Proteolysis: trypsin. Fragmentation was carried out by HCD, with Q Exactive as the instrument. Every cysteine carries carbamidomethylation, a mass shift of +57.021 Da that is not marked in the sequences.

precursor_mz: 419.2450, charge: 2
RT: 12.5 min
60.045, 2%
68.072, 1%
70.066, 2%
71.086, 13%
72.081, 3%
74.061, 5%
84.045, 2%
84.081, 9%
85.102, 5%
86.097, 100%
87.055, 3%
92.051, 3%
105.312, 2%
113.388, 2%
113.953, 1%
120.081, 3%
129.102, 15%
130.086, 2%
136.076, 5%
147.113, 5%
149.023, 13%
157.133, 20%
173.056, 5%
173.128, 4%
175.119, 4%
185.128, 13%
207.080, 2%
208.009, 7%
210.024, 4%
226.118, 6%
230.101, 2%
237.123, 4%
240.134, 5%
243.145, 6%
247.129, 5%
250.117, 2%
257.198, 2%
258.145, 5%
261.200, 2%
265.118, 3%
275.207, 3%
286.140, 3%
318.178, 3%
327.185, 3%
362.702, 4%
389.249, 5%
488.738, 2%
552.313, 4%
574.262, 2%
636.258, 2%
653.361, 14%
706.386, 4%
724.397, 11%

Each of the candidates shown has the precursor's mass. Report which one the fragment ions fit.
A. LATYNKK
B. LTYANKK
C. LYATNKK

LATYNKK, listed as A.

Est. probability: 99%
Assignments:
* 74.061 = imm(T)
* 84.081 = imm(K-NH3)
* 86.097 = imm(L/I)
* 87.055 = imm(N)
* 129.102 = y1-H2O+
* 130.086 = y1-NH3+
* 136.076 = imm(Y)
* 147.113 = y1+
* 157.133 = a2+
* 185.128 = b2+
* 237.123 = internal-TY-CO
* 243.145 = internal-NK
* 257.198 = y2-H2O+
* 265.118 = internal-TY
* 275.207 = y2+
* 318.178 = y5-H2O++
* 327.185 = y5++
* 362.702 = y6++
* 389.249 = y3+
* 552.313 = y4+
* 653.361 = y5+
* 706.386 = y6-H2O+
* 724.397 = y6+